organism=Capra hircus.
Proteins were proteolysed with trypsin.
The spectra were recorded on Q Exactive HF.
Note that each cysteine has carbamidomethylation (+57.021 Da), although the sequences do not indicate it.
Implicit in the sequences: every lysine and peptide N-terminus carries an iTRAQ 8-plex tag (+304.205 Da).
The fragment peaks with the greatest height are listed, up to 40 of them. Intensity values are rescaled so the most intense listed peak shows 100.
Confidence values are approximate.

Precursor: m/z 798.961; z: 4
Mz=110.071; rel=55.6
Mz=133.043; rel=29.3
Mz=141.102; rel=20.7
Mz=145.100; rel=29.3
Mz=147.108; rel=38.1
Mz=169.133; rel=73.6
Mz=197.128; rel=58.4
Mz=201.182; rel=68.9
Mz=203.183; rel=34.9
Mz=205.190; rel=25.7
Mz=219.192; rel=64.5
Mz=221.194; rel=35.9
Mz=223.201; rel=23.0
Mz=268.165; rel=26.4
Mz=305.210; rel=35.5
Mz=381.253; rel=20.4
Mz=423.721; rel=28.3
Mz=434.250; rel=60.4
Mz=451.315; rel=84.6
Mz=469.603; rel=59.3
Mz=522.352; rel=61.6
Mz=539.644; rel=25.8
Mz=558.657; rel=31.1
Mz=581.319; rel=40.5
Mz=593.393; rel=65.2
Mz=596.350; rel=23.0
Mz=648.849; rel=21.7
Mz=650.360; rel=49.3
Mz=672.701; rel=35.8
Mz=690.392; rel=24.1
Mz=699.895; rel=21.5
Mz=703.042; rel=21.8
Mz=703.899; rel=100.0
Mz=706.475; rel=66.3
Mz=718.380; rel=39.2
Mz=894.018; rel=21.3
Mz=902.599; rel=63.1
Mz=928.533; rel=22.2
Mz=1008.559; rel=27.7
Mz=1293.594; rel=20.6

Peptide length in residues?
Residue count: 21.

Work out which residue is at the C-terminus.
K, lysine.

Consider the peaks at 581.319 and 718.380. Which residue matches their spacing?
For a gap of 137.061, the match is histidine (H), with residue mass 137.059.

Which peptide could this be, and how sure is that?
EFHQAGKPIGLCCIAPVLAAK [very high, 99%]

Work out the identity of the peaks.
110.071 = imm(H), 133.043 = imm(C(cam)), 169.133 = internal-PV-CO, 197.128 = internal-PV, 268.165 = internal-PIG, 305.210 = cleaved tag, 423.721 = b4^2, 434.250 = b1, 451.315 = y1, 469.603 = b7^3, 522.352 = y2, 539.644 = b9^3, 558.657 = b10^3, 581.319 = b2, 593.393 = y3, 596.350 = b11^3, 690.392 = a3, 703.042 = b13^3, 703.899 = b7^2, 706.475 = y4, 718.380 = b3, 894.018 = b11^2, 902.599 = y6

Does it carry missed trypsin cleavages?
None present.

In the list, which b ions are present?
b1, b2, b3, b4, b7, b9, b10, b11 and b13.